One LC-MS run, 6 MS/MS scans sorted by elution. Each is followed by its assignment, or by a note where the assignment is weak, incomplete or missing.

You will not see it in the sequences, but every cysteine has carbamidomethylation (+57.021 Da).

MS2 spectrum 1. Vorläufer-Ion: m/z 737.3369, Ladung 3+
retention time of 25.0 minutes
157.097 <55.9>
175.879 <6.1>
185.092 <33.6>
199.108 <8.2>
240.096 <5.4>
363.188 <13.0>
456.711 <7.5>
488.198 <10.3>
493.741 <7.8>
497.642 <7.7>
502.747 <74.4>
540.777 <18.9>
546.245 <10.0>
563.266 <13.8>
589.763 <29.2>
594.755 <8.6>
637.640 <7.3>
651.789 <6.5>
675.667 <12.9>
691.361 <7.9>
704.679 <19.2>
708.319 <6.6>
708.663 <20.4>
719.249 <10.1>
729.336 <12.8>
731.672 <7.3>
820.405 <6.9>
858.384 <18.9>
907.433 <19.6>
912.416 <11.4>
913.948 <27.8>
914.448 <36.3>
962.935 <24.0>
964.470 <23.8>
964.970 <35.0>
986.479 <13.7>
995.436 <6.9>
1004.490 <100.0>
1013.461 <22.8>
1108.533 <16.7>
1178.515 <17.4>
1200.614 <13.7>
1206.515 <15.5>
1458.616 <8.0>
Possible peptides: {"SPTSDQARS(ph)PVPSEKAESEK": "firm"}
PTMs: phosphorylation on S9 | Explained intensity: 78% | Bonds covered: 10 of 19
Identified fragments:
y9 1004.490
y9(2+) 502.747
a2 157.097
y17-H3PO4(2+) isotope 914.448
y18-H3PO4(2+) isotope 964.970
b2 185.092
y17-H3PO4(2+) 913.948
y17(2+) 962.935
y18-H3PO4(2+) 964.470
y18(2+) 1013.461
y8 907.433
precursor-H3PO4(3+) 704.679
a11 1178.515
b11-H3PO4 1108.533
b11 1206.515
y5 563.266
y11 1200.614
y9-H2O 986.479
y3 363.188
b9-H3PO4 912.416
b5 488.198
y5-NH3 546.245
b11-H2O(2+) 594.755
PT internal 199.108
y6 691.361
y9-H2O(2+) 493.741
b9-H3PO4(2+) 456.711
y7 820.405

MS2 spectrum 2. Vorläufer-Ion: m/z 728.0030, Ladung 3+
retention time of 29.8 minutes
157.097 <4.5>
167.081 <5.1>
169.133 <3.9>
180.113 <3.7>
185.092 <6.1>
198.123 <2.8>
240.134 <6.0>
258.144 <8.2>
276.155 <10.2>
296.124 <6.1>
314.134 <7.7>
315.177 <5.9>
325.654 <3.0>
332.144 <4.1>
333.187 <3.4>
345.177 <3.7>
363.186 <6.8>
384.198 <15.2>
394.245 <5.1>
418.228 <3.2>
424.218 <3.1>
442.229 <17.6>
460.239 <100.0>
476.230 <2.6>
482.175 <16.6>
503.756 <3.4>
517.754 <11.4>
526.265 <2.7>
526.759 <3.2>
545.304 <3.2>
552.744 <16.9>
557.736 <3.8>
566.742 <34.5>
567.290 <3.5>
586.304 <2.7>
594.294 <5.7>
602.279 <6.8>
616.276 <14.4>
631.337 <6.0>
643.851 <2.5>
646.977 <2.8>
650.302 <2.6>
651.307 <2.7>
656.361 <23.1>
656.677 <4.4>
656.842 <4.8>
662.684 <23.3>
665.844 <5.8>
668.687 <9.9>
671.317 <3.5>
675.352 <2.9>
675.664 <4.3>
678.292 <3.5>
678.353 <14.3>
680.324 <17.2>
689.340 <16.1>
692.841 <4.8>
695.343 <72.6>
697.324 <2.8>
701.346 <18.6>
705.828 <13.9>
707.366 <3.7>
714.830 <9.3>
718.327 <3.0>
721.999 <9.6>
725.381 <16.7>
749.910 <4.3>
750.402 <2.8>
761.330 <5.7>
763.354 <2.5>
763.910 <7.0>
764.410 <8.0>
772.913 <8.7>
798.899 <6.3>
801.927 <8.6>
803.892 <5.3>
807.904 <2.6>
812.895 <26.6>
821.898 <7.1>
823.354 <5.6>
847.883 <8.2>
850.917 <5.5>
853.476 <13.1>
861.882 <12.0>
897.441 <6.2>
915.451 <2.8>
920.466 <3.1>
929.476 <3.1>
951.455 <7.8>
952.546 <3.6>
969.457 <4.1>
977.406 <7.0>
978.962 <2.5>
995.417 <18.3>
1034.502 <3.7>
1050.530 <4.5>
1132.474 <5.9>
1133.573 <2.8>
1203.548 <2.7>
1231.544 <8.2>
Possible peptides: {"SARS(ph)PVTSEHVKS(ph)PVPSEK": "firm"}
PTMs: phosphorylation on S4 and phosphorylation on S13 | Explained intensity: 68% | Bonds covered: 11 of 18
Identified fragments:
y4 460.239
precursor-H3PO4(3+) 695.343
b10(2+) 566.742
b15-H3PO4(2+) 812.895
y6 656.361
b9 995.417
y4-H2O 442.229
b12(2+) 680.324
y7-H3PO4 725.381
b4 482.175
b4-H3PO4 384.198
b11(2+) 616.276
y8-H3PO4 853.476
b15(2+) 861.882
b10-H3PO4(2+) 517.754
y2 276.155
precursor-H2O(3+) 721.999
b13-H3PO4(2+) 714.830
y15-H3PO4(2+) 801.927
y2-H2O 258.144
b11 1231.544
y8 951.455
PSE internal 314.134
b9-H2O 977.406
y3 363.186
b9-H3PO4 897.441
PSE-H2O internal 296.124
PS internal 185.092
b12-H3PO4(2+) 631.337
b10 1132.474
b3 315.177
y10(2+) 594.294
b7-H2O 761.330
y7 823.354
y15(2+) 850.917
PS-H2O internal 167.081
PS-CO internal 157.097
y9 1050.530
b18-H3PO4(2+) 969.457
b10-H2O(2+) 557.736
y3-H2O 345.177
b10-H3PO4 1034.502
y9-H3PO4 952.546
b11-H3PO4(2+) 567.290
b12-H2O(2+) 671.317
b6 678.292
y10-H3PO4(2+) 545.304
b11-H3PO4 1133.573
PVTSEH internal 651.307
a11 1203.548
y11-NH3(2+) 650.302
y8(2+) 476.230
b14-H3PO4(2+) 763.354

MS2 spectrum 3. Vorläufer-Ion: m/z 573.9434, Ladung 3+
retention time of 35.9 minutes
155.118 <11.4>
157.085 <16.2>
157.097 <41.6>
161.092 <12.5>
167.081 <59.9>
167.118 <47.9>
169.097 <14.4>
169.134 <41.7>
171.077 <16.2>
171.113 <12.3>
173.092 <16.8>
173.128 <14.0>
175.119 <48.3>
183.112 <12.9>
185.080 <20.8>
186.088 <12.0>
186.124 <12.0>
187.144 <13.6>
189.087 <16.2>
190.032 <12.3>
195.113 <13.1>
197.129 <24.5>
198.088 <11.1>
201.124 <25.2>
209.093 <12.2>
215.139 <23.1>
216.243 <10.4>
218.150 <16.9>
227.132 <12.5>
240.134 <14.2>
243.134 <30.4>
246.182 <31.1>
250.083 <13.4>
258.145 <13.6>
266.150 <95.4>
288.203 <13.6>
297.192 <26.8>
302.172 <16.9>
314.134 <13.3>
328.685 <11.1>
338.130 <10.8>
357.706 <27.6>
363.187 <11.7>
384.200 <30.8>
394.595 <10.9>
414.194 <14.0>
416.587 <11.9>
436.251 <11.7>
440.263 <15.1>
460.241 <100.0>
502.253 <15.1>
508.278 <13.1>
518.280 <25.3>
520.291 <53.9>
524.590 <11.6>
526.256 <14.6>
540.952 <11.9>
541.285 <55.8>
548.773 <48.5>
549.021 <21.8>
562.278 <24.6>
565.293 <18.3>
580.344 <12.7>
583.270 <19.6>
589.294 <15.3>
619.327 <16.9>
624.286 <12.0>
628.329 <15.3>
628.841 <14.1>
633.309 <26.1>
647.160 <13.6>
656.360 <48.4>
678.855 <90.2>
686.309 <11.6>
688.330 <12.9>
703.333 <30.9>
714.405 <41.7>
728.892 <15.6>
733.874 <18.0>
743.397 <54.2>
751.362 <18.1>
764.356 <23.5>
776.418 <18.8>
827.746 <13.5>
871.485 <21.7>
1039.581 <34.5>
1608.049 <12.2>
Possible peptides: {"S(ph)PVTSEPAKSPVPSEK": "firm"}
PTMs: phosphorylation on S1 | Explained intensity: 40% | Bonds covered: 9 of 15
Identified fragments:
y4 460.241
b3-H3PO4 266.150
y13(2+) 678.855
b2-H3PO4 167.081
precursor-H3PO4(3+) 541.285
y7 743.397
y10(2+) 520.291
y6 656.360
y10 1039.581
PAK internal 297.192
y15(3+) 518.280
y8 871.485
b6-H3PO4 583.270
b8-H3PO4 751.362
y12-H2O(2+) 619.327
y3-H2O(2+) 173.092
y12(2+) 628.329
y2-H2O 258.145
SEP internal 314.134
PAKSPV internal 580.344
y3 363.187
y8(2+) 436.251
y6(2+) 328.685

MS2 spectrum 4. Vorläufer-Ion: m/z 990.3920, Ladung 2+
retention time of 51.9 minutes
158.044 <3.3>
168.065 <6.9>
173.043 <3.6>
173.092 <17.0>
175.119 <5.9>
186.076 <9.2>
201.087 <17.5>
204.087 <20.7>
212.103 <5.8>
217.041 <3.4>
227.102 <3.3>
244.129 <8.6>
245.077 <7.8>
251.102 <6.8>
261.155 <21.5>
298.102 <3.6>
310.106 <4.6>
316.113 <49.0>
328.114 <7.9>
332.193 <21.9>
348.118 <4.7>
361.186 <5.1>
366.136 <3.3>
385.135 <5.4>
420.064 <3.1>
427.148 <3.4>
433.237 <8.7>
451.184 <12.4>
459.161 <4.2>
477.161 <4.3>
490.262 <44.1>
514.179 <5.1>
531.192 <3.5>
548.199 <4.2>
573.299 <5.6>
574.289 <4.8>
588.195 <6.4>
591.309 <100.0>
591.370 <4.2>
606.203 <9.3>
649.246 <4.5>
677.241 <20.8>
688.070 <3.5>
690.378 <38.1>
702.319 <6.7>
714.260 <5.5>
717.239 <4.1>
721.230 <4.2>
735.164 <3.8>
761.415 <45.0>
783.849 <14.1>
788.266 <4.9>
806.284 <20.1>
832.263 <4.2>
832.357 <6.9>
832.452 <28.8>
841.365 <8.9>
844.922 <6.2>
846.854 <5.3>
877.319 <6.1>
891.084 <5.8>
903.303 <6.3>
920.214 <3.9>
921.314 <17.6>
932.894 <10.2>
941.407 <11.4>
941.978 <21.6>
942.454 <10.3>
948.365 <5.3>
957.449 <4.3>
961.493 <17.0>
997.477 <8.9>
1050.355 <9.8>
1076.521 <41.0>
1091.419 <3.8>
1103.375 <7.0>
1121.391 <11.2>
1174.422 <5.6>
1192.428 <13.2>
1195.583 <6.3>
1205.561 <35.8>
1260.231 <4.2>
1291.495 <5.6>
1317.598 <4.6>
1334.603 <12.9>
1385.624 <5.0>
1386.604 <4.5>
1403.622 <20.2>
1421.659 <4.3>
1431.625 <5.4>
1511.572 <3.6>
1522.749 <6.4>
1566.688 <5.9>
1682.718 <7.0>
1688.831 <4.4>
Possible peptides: {"AEDYS(ph)EEDEAAVTGTANK": "firm"}
PTMs: phosphorylation on S5 | Explained intensity: 66% | Bonds covered: 14 of 17
Identified fragments:
y6 591.309
b3 316.113
y8 761.415
y5 490.262
y11 1076.521
y7 690.378
y12 1205.561
y9 832.452
y3 332.193
y2 261.155
b6-H3PO4 677.241
y14-H3PO4 1403.622
b7-H3PO4 806.284
b8-H3PO4 921.314
b2 201.087
y10 961.493
a2 173.092
y15-H3PO4(2+) 783.849
b11-H3PO4 1192.428
y13 1334.603
precursor-H3PO4(2+) 941.407
b10-H3PO4 1121.391
b9-H3PO4 1050.355
y16-H3PO4(2+) 841.365
y4 433.237
y2-NH3 244.129
ED internal 245.077
y14-H3PO4(2+) 702.319
y15-H3PO4 1566.688
b12-H3PO4 1291.495
y6-H2O 573.299
y6-NH3 574.289
b5-H3PO4 548.199
b3-H2O 298.102

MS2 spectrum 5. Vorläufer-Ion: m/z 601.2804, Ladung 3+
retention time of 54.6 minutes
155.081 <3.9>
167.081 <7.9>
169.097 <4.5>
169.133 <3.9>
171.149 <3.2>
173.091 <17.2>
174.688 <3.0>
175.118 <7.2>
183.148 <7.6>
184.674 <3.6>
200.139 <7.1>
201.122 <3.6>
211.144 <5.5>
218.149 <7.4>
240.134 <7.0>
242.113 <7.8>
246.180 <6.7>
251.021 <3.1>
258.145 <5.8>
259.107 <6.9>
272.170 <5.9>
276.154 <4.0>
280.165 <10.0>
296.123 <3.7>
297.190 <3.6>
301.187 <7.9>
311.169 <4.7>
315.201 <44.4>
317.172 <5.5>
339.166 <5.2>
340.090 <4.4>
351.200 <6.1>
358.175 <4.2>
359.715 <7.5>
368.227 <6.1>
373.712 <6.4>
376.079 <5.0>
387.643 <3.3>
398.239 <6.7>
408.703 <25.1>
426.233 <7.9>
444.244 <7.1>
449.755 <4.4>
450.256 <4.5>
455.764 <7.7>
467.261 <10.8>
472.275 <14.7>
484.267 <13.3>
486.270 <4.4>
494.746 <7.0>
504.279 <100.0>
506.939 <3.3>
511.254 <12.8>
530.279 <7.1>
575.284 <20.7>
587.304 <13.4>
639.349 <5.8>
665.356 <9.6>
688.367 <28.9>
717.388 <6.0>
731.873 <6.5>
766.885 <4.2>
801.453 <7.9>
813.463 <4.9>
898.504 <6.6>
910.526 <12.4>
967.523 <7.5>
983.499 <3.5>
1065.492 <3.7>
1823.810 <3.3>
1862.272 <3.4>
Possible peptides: {"TAS(ph)PTAKS(ph)PIIMEPAK": "firm"}
PTMs: phosphorylation on S3 and phosphorylation on S8 | Explained intensity: 40% | Bonds covered: 10 of 15
Identified fragments:
y3 315.201
y6 688.367
y5 575.284
b2 173.091
y9-H3PO4(2+) 484.267
b6-H3PO4 511.254
y4-H2O 426.233
TAK internal 301.187
y7 801.453
b3-H3PO4 242.113
y9-H3PO4 967.523
y2 218.149
y4 444.244
y2-H2O 200.139
PTAK internal 398.239
y8 898.504
y13(2+) 731.873
b7-H3PO4 639.349
b4-H3PO4 339.166
y8(2+) isotope 450.256
y8(2+) 449.755
b3 340.090
b2-H2O 155.081
y9 1065.492
y3-H2O 297.190
y2-NH3 201.122

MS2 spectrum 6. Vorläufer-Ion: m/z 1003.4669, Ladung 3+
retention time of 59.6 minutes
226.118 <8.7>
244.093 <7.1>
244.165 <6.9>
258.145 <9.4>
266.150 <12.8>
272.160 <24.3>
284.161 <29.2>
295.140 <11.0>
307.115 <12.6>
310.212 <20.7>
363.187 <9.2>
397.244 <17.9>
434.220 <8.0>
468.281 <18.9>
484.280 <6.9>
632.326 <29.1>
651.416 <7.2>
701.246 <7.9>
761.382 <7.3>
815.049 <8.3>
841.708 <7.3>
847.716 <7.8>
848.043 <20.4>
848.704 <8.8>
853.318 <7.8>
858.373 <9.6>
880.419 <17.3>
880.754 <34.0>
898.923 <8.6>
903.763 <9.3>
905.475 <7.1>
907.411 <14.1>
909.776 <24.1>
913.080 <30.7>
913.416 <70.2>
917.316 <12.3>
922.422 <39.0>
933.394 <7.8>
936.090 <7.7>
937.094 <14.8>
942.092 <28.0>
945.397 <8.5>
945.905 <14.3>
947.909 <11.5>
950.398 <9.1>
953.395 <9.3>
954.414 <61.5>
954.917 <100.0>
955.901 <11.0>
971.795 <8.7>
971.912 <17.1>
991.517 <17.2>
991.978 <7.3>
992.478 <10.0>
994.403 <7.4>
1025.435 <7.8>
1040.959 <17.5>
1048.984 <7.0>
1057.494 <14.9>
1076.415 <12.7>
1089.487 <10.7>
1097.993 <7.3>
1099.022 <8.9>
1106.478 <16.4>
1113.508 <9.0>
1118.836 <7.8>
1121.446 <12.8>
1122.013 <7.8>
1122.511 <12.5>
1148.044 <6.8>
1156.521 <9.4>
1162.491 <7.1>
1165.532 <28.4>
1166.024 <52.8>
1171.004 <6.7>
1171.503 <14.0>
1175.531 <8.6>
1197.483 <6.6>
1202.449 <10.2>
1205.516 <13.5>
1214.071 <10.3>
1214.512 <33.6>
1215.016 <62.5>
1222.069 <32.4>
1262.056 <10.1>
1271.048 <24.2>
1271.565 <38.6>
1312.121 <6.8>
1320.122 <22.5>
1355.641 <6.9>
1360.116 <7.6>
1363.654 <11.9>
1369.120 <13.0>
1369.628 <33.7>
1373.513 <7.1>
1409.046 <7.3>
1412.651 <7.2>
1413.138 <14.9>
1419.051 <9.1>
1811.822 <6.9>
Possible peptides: {"ALSPVLSEMSVHSTAMSHTSRS(ph)PTASEK": "tentative", "ALSPVLSEMSVHSTAMS(ph)HTSRSPTASEK": "speculative", "ALSPVLSEMSVHSTAMSHTS(ph)RSPTASEK": "speculative"}
The fragments leave the site open.
Identified fragments, assuming the first:
y25(3+) isotope 913.416
y22(2+) isotope 1215.016
y22-H3PO4(2+) isotope 1166.024
y25(2+) isotope 1369.628
y22(2+) 1214.512
y23-H3PO4(2+) 1222.069
y25(3+) 913.080
SPV internal 284.161
y6 632.326
y22-H3PO4(2+) 1165.532
y26(3+) 942.092
b3 272.160
y23(2+) 1271.048
y25-H3PO4(2+) 1320.122
PVL internal 310.212
b5 468.281
LSPV internal 397.244
y19(2+) 1040.959
y20(2+) 1106.478
y20-H3PO4(2+) 1057.494
y21(2+) isotope 1171.503
y22-H2O(2+) 1205.516
y25(2+) 1369.120
SPV-H2O internal 266.150
y21-H3PO4(2+) isotope 1122.511
y26-H3PO4(2+) 1363.654
y17(2+) 947.909
y23-H2O(2+) 1262.056
y19-H3PO4(2+) isotope 992.478
y2-H2O 258.145
y3 363.187
y17-H3PO4(2+) 898.923
y4 434.220
y9-NH3 1025.435
y21-H3PO4(2+) 1122.013
y25-H2O(2+) 1360.116
y19-H3PO4(2+) 991.978
y26(2+) 1412.651
y21-NH3(2+) 1162.491
a3 244.165
y21(2+) 1171.004

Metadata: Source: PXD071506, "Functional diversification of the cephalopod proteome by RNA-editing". Species in the dataset: Homo sapiens and Doryteuthis pealeii. Proteolysis was carried out with trypsin. Spectra were recorded on Orbitrap Exploris 480 using HCD fragmentation.